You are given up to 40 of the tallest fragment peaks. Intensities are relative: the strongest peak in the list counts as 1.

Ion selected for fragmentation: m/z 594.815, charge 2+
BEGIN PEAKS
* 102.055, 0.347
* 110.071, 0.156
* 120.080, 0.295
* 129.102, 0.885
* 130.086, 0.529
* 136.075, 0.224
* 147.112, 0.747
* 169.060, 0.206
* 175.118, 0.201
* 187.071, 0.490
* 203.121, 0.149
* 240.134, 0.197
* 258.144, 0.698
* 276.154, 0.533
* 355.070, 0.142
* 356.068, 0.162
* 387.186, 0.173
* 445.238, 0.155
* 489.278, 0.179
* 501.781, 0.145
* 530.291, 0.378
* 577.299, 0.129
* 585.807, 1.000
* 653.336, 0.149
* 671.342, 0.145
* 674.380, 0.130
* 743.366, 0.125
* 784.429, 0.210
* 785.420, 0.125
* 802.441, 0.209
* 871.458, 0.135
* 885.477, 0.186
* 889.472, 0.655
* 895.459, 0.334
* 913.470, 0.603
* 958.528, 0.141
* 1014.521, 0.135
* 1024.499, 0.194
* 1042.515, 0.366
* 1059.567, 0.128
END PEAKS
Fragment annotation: {"y1 +K": 147.112, "y2 +E": 276.154, "y6": 802.441, "y8 +KE": 1059.567, "y8(2+)": 530.291, "b2 +EK": 258.144, "b3 +E": 387.186, "b5 +RQ": 671.342, "b7 +EI": 913.470, "b8 +E": 1042.515, "y1-18": 129.102, "y1-17": 130.086, "y6-18": 784.429, "b2-18": 240.134, "b5-18": 653.336, "b7-18": 895.459, "b8-18": 1024.499, "a1": 102.055, "a7": 885.477, "a8": 1014.521, "precursor-18(2+)": 585.807}
Putative peptide: EKERQEIEK
Conf.: 0.85
PTMs: none; Elemental formula: C49H85N15O19; Monoisotopic mass: 1187.6146 Da; Protein's organism: Mus musculus; Precursor neutral mass: 1187.615 Da

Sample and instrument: The sample is from Mus musculus. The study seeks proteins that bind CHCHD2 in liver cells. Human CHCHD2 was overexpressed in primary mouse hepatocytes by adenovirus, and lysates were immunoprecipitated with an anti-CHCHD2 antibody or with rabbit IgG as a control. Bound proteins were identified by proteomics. Recorded for this sample: material: primary hepatocytes; genotype: overexpression of human CHCHD2 (adenovirus); extract: co-immunoprecipitation eluate. Protease used: trypsin. Analysis was carried out on Q Exactive HF.